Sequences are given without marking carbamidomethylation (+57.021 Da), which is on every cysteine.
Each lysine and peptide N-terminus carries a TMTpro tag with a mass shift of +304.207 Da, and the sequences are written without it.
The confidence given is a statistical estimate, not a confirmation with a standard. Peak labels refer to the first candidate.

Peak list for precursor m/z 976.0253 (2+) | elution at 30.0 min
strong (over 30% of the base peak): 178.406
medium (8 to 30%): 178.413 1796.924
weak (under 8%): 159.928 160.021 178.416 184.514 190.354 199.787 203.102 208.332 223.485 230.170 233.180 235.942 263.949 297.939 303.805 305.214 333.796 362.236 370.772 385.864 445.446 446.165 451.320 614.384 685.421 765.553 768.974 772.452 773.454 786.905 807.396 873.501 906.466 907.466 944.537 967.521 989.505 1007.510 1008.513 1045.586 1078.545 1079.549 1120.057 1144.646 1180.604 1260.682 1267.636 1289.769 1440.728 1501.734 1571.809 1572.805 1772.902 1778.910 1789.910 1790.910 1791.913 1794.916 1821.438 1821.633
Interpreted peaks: 305.214 tag ion; 362.236 b1; 446.165 internal W[+15.9949]QD; 451.320 y1; 614.384 y2; 685.421 y3; 772.452 y4; 807.396 b4; 873.501 y5; 906.466 b5; 944.537 y6; 967.521 precursor-NH3²⁺; 989.505 b6-H2O; 1007.510 b6; 1008.513 b6 iso1; 1045.586 y7; 1078.545 b7; 1079.549 b7 iso1; 1144.646 y8; 1571.809 y11-H2O
Leading candidate: GW[+15.9949]QDVTATSAYK (0.70)
Precursor neutral mass: 1950.036 Da

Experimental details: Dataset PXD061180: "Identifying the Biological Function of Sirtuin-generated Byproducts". The biological material was derived from Homo sapiens. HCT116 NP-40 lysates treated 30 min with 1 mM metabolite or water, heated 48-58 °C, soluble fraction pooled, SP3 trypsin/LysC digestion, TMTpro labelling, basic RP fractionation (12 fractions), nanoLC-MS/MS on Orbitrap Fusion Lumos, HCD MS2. The sample: strain: HCT116; material: cell lysate; extract: soluble fraction after 48-58 °C heat gradient; multiplexed treatments: water control, O-acetyl-ADP-ribose, ADP-ribose, nicotinamide, NAD, AMP (1 mM each). Proteins were digested with trypsin. Instrument: Orbitrap Fusion Lumos; fragmentation: HCD.